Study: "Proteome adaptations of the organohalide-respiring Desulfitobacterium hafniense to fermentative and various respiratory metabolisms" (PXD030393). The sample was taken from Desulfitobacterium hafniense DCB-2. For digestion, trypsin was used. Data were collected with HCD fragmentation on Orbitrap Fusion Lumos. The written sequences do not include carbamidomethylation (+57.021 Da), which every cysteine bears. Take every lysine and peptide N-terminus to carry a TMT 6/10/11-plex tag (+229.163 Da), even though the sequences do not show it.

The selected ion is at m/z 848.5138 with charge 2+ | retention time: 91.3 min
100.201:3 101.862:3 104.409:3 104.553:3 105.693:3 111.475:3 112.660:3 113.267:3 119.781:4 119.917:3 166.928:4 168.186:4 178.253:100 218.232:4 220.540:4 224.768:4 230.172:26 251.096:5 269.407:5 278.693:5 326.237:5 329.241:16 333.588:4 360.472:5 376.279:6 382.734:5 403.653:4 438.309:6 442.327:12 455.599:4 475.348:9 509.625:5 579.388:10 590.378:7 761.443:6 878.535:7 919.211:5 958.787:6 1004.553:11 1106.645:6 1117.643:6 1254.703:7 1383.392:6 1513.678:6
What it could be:
* VLHLGELDDVK | 99%
Bonds covered: 8 of 10 | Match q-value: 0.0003 | Source protein: CO-methylating acetyl-CoA synthase (Dhaf_2797, B8FXA2) | Residues: 249-259 | Measured neutral mass: 1695.013 Da | Residues the ladder does not order: G5-E6, L7-D8
Explained peaks: whole tag = 230.172, b1 = 329.241, y1 = 376.279, b2 = 442.327, y2 = 475.348, b3 = 579.388, y3 = 590.378, b6 = 878.535, y7 = 1004.553, b8 = 1106.645, y8 = 1117.643, y9 = 1254.703